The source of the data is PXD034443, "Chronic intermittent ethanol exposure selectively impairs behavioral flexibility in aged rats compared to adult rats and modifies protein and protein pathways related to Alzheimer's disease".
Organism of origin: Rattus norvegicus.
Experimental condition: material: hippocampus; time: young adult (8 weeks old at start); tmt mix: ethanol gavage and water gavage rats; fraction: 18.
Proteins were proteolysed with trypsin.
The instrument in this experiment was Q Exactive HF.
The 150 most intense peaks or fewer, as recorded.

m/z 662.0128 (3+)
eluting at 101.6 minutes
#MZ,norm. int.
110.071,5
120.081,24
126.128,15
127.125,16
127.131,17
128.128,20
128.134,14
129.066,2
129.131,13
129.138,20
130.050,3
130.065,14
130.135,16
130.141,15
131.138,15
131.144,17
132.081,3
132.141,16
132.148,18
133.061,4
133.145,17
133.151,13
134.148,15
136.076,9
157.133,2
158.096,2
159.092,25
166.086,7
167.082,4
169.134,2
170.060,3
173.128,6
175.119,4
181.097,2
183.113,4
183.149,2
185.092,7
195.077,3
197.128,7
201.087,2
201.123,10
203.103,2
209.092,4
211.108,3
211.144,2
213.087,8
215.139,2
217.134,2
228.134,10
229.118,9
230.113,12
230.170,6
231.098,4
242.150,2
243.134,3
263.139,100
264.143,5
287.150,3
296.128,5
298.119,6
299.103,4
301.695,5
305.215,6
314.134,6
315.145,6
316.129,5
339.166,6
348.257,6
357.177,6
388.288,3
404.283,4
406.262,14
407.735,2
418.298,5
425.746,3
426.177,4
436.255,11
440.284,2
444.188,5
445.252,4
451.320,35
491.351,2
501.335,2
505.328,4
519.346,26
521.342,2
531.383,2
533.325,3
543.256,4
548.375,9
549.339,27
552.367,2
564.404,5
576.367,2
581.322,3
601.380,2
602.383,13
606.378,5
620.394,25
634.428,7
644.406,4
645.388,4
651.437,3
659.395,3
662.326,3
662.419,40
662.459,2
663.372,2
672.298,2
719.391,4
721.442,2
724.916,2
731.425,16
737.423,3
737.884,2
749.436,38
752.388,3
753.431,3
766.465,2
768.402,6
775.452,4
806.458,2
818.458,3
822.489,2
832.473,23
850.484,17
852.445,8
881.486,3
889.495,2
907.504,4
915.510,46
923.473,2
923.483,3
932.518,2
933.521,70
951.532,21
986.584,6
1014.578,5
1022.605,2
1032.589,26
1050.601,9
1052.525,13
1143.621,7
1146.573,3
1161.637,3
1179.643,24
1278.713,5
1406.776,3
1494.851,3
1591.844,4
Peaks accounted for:
166.086,y1 +F
263.139,y2 +P
406.262,b1 +[TMTpro]-T
519.346,b2 +I
620.394,b3 +T
749.436,b4 +E
850.484,b5 +T
951.532,b6 +T
1050.601,b7 +V
1179.643,b8 +E
1278.713,b9 +V
1406.776,b10 +Q
501.335,b2-H2O
602.383,b3-H2O
731.425,b4-H2O
832.473,b5-H2O
933.521,b6-H2O
1032.589,b7-H2O
1161.637,b8-H2O
491.351,a2
721.442,a4
822.489,a5
1022.605,a7
173.128,TV-CO internal
183.113,TV-H2O internal
185.092,TT-H2O internal
197.128,IT-H2O internal
201.123,TV internal
203.103,TT internal
211.108,VE-H2O internal
213.087,TE-H2O internal
215.139,IT internal
228.134,VQ internal
229.118,VE internal
231.098,TE internal
287.150,QW-CO internal
298.119,WE-H2O internal
315.145,QW internal
316.129,WE internal
339.166,EVQ-H2O internal
357.177,EVQ internal
426.177,QWE-H2O internal
444.188,QWE internal
543.256,EVQW internal
120.081,immonium F
159.092,immonium W
305.215,tag ion
126.128,reporter
127.125,reporter
127.131,reporter
128.128,reporter
128.134,reporter
129.131,reporter
129.138,reporter
130.135,reporter
130.141,reporter
131.138,reporter
131.144,reporter
132.141,reporter
132.148,reporter
133.145,reporter
133.151,reporter
134.148,reporter
264.143,y2 13C
Top candidate: [TMTpro]-TITETTVEVQWEPF
Confidence: 99%
Modifications: a TMTpro tag on the N-terminus; Chemical formula: C85[13C]7H139N17[15N]2O29; Calculated mass: 1983.0162 Da; Precursor mass error: +0.2 ppm; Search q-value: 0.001; From protein: Tenascin-R (Tnr, Q05546); Residues: 424-437; Protein's organism: Rattus norvegicus; Neutral mass: 1983.017 Da